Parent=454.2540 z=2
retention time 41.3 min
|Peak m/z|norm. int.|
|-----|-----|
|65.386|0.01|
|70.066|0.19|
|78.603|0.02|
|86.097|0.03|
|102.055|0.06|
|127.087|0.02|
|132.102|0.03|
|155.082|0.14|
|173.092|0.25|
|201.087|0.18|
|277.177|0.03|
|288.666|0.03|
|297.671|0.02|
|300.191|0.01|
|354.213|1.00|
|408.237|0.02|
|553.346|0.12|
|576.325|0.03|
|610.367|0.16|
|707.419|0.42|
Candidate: AEPGPRPAL (very strong, 99%)
Molecular formula: C40H66N12O12 | Matched intensity: 97% | Cleavages seen: 5 of 8 | Protein match: TBC1 domain family member 10A (TBC1D10A, Q9BXI6) | Residues the ladder does not order: A1-E2, P5-R6, P7-A8
Interpreted peaks:
- 132.102: y1
- 300.191: y3
- 553.346: y5
- 277.177: y5++
- 610.367: y6
- 707.419: y7
- 354.213: y7++
- 201.087: b2
- 173.092: a2
- 127.087: internal PG-CO
- 155.082: internal PG
- 408.237: internal PGPR
- 576.325: internal PGPRPA
- 70.066: immonium P
- 86.097: immonium L/I
- 102.055: immonium E

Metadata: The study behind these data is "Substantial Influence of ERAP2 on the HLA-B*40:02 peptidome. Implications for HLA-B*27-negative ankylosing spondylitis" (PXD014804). The sample was prepared from Homo sapiens. Conditions of this sample: strain: HMy2.C1R transfected with HLA-B*40:02; material: B lymphoblastoid cells; extract: HLA class I-bound peptides (W6/32 immunoaffinity, acid elution). Protease: none. Instrument and fragmentation method: Q Exactive, HCD.